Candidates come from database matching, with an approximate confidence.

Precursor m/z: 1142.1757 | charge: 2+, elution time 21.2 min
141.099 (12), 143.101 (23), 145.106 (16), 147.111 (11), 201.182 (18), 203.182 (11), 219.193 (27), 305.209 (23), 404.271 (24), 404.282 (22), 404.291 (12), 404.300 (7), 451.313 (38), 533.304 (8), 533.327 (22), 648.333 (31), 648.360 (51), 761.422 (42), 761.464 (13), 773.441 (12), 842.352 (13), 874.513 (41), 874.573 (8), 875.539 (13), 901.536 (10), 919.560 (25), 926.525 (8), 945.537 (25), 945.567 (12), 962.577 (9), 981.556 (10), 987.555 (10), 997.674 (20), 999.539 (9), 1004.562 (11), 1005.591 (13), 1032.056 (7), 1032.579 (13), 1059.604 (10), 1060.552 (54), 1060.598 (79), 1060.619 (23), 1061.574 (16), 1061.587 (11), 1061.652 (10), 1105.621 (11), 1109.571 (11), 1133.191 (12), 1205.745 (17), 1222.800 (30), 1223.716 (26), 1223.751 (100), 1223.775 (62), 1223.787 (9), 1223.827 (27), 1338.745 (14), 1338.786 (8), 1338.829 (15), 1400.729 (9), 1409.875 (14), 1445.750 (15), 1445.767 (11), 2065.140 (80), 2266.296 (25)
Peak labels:
* 451.313 = y1 +K(+304.21)
* 997.674 = y3 +NK(+304.21)
* 1223.751 = y5 +PE
* 1338.786 = y6 +D
* 404.282 = b1 +(+304.21)-V
* 533.327 = b2 +E
* 648.360 = b3 +D
* 761.422 = b4 +L
* 874.513 = b5 +L
* 945.567 = b6 +A
* 1060.598 = b7 +D
* 1400.729 = b10 +PEN
* 1205.745 = y5-H2O
Candidates, best first: {"(+304.21)-VEDLLADPENK(+304.21)K(+304.21)": "99%"}
Modified residues: an iTRAQ 8-plex tag on the N-terminus, an iTRAQ 8-plex tag on K11 and an iTRAQ 8-plex tag on K12; Formula: C80[13C]21H171N24[15N]3O31; Precursor mass error: +5.2 ppm; Cleavages seen: 10 of 11; Order not fixed by the main ion series: P8-E9

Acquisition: Species sampled: Arachis hypogaea. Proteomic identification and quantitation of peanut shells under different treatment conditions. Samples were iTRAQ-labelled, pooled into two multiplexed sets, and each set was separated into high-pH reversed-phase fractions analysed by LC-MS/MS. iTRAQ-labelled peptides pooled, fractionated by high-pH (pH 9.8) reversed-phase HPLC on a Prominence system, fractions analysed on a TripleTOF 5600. Sample details: run type: fraction series; material: shell; extract: high-pH reversed-phase peptide fraction; itraq channels: mixed treatment conditions. Digest: trypsin. The instrument used was TripleTOF 5600.